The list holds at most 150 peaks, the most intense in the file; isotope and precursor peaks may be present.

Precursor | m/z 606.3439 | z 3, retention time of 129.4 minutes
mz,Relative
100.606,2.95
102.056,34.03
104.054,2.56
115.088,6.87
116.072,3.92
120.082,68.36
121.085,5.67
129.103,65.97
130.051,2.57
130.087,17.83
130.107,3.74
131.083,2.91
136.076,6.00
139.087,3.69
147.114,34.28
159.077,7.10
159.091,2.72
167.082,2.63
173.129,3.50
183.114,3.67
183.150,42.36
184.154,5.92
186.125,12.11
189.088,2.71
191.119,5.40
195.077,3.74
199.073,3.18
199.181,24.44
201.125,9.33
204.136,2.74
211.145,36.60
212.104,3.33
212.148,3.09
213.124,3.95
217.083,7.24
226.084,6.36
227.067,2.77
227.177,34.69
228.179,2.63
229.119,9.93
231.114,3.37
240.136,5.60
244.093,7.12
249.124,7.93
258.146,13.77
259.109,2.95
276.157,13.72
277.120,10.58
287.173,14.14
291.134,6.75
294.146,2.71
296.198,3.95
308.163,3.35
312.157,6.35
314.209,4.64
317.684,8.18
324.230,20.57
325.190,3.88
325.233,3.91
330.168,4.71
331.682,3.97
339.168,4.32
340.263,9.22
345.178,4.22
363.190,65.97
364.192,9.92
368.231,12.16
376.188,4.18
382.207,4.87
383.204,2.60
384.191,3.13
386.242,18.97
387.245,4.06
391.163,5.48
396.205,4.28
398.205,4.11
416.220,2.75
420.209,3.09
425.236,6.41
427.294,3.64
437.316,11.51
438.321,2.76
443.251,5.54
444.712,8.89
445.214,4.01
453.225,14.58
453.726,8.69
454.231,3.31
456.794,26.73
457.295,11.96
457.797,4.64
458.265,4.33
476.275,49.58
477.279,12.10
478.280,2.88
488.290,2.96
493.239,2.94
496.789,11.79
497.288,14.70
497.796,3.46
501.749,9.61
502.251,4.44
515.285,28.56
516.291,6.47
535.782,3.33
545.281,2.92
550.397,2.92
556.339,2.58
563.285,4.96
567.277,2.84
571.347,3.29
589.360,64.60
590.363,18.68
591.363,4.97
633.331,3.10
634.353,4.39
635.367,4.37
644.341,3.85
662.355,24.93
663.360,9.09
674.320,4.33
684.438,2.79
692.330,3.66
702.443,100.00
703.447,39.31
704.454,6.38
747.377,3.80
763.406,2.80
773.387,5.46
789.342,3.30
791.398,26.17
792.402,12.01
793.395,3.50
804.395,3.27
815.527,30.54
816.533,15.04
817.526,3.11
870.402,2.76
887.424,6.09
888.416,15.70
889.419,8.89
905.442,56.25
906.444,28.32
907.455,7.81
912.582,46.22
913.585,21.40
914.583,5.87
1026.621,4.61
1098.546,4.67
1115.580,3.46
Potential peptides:
1) TGKVEFENPLILLSEK (0.99)
Modified residues: none
Chemical formula: C83H137N19O26
Monoisotopic mass: 1815.9982 Da
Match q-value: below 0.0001
Measured neutral mass: 1816.010 Da
Residues the ladder does not order: T1-G2
Fragment ions: y6 at 702.443, immonium F at 120.082, y1-H2O at 129.103, y3 at 363.190, y5 at 589.360, b8 at 905.442, y4 at 476.275, y8 at 912.582, PL-CO internal at 183.150, y6 isotope at 703.447, PL internal at 211.145, LI internal at 227.177, y1 at 147.114, immonium E at 102.056, y7 at 815.527, b5 at 515.285, b8 isotope at 906.444, y8++ at 456.794, b7 at 791.398, b6 at 662.355, LI-CO internal at 199.181, y8 isotope at 913.585, PLI internal at 324.230, b4 at 386.242, y5 isotope at 590.363, y1-NH3 at 130.087, b8-NH3 at 888.416, y7 isotope at 816.533, b8++ at 453.225, b3 at 287.173, b5++ at 258.146, y2 at 276.157, b4-H2O at 368.231, GK internal at 186.125, y4 isotope at 477.279, b7 isotope at 792.402, y8++ isotope at 457.295, PLIL internal at 437.316, EF internal at 277.120, VE internal at 229.119, y3 isotope at 364.192, b9++ at 501.749, LS internal at 201.125, LIL internal at 340.263, b6 isotope at 663.360, b8-NH3++ at 444.712, b8-NH3 isotope at 889.419, b8++ isotope at 453.726, EF-CO internal at 249.124, b8 2nd isotope at 907.455, SE internal at 217.083, EN internal at 244.093, b2 at 159.077, b5 isotope at 516.291, y6 2nd isotope at 704.454, EN-H2O internal at 226.084, LSE-H2O internal at 312.157, b8-H2O at 887.424, PL-CO internal isotope at 184.154, y8 2nd isotope at 914.583, immonium F isotope at 121.085, LLSE internal at 443.251, FEN internal at 391.163, b7-H2O at 773.387, y5 2nd isotope at 591.363, LSE internal at 330.168, b10-NH3 at 1098.546, y8++ 2nd isotope at 457.797, LLS internal at 314.209, y9 at 1026.621, b9++ isotope at 502.251, y4-H2O at 458.265, b7++ at 396.205, y3-H2O at 345.178, VEF internal at 376.188, b4 isotope at 387.245, b8-NH3++ isotope at 445.214, b6++ at 331.682, LLS-H2O internal at 296.198, PLI internal isotope at 325.233, NPL internal at 325.190, b6-H2O at 644.341, y1-H2O isotope at 130.107, LS-H2O internal at 183.114, ILLS internal at 427.294, LS-CO internal at 173.129, b10 at 1115.580, NP internal at 212.104, ENPL internal at 454.231, y5-H2O at 571.347, SE-H2O internal at 199.073, PL internal isotope at 212.148, EF-H2O internal at 259.109, b9-NH3++ at 493.239, PLILL internal at 550.397, a2 at 131.083, y4 2nd isotope at 478.280, a7 at 763.406, y6-H2O at 684.438, PLIL internal isotope at 438.321, SE-CO internal at 189.088, LI internal isotope at 228.179

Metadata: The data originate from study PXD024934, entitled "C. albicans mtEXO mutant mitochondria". The sample was taken from Candida albicans. The sample: material: isolated mitochondria; extract: FASP trypsin digest. Protease: trypsin. Instrument: LTQ Orbitrap Elite; fragmentation: HCD.